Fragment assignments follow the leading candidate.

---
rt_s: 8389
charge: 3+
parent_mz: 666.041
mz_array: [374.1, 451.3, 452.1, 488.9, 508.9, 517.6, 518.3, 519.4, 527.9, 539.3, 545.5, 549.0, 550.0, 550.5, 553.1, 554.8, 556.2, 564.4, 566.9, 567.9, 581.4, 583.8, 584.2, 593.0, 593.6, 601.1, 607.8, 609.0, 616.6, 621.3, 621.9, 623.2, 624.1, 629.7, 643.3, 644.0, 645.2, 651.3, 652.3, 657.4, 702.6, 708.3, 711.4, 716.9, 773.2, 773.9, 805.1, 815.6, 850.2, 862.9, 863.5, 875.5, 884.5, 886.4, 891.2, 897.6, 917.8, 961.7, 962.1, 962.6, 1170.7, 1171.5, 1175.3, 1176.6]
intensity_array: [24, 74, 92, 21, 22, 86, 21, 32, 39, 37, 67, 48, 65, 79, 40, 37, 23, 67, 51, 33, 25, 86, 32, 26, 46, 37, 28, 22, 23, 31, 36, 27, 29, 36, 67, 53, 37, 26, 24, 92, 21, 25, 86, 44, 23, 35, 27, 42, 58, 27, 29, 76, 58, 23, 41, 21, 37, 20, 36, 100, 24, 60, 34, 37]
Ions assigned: y1 +K[TMTpro] (451.3) | y2 +L (564.4) | y3 +F (711.4) | y4 +W (897.6) | y5++ +H (518.3) | b4 (863.5) | b5 +V (962.6) | b6++ +H (550.5) | b7++ +W (643.3) | b8++ +F (716.9) | b9++ +L (773.9)
Interpretation: [TMTpro]-AWDWVHWFLK[TMTpro], high
PTMs: a TMTpro tag on the N-terminus and a TMTpro tag on K10
Chemical formula: C88[13C]14H140N18[15N]4O19
Intensity explained: 23%
Protein: Membrane-bound acylglycerophosphatidylinositol O-acyltransferase MBOAT7 (Mboat7, Q8CHK3)
Measured neutral mass: 1995.101 Da
Residues whose order the peaks leave open: A1-W4

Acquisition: organism=Mus musculus. Sample conditions: material: retina; mixed conditions: nine mouse strains at 4, 12 and 18 months, both sexes, plus pooled carrier channel. Protease for the digest: trypsin. For these measurements the instrument was Orbitrap Eclipse and fragmentation was done by CID. Expect fragment mass errors of up to 0.5 m/z.